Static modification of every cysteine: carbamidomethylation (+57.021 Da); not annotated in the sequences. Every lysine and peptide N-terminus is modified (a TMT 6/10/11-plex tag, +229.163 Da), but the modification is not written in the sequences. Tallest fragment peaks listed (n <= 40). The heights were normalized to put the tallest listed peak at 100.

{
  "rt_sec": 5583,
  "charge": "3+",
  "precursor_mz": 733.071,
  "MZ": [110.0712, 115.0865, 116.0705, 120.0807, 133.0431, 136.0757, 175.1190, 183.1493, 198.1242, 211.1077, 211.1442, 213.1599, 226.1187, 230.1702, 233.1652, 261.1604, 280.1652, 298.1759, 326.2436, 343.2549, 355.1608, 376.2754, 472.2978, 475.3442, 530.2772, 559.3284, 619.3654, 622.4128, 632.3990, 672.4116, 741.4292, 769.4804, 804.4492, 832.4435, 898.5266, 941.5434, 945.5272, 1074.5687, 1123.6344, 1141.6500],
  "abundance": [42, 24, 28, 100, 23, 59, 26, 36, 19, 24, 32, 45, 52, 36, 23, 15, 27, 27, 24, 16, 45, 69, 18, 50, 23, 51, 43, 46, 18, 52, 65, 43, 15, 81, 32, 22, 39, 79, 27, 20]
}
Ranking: {"LTDLCLEPQEFFVK": "confident"}
Theoretical neutral mass: 2196.1906 Da
Intensity explained: 58%
Observed mass: 2196.191 Da
Order not fixed by the main ion series: T2-D3, P8-Q9
Peak identities: 376.28 y1; 475.34 y2; 622.41 y3; 769.48 y4; 898.53 y5; 1123.63 y7; 343.25 b1; 559.33 b3; 672.41 b4; 832.44 b5; 945.53 b6; 1074.57 b7; 804.45 a5; 198.12 int. PQ-CO; 226.12 int. PQ; 355.16 int. EPQ; 120.08 imm F; 133.04 imm C(cam); 230.17 intact tag

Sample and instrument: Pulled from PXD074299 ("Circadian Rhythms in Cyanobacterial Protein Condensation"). Species sampled: Synechococcus elongatus PCC 7942 = FACHB-805. The proteins were cleaved with trypsin. The instrument was Orbitrap Fusion Lumos, and the fragmentation method was HCD.